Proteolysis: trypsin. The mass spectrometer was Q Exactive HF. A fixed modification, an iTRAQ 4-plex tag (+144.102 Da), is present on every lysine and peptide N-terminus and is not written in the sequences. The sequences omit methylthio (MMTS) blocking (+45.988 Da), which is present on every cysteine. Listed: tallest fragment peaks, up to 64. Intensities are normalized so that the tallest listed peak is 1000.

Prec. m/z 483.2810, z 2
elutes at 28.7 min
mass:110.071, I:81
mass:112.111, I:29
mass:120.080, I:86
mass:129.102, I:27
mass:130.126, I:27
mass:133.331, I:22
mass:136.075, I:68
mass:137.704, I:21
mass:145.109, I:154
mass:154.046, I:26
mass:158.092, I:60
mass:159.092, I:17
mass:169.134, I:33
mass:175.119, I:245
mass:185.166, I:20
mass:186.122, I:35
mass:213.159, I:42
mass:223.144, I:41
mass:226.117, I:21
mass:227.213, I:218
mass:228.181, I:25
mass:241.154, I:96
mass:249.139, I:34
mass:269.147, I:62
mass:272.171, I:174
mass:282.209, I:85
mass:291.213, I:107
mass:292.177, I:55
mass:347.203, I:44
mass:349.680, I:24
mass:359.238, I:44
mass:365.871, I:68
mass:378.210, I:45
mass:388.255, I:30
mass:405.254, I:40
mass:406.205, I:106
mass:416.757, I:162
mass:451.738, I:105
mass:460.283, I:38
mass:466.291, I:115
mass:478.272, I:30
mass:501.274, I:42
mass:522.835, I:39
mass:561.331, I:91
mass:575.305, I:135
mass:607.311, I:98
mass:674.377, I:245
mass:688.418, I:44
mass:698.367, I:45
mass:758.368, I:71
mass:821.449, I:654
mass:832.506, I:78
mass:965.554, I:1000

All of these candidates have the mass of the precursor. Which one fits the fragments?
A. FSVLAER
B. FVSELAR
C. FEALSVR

Best fit: B

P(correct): 0.95
Fragment assignments:
Imm-F 120.080
intact tag 145.109
y1-NH3 158.092
y1 175.119
b1 292.177
y3 359.238
b3 478.272
y5 575.305
b4 607.311
y6 674.377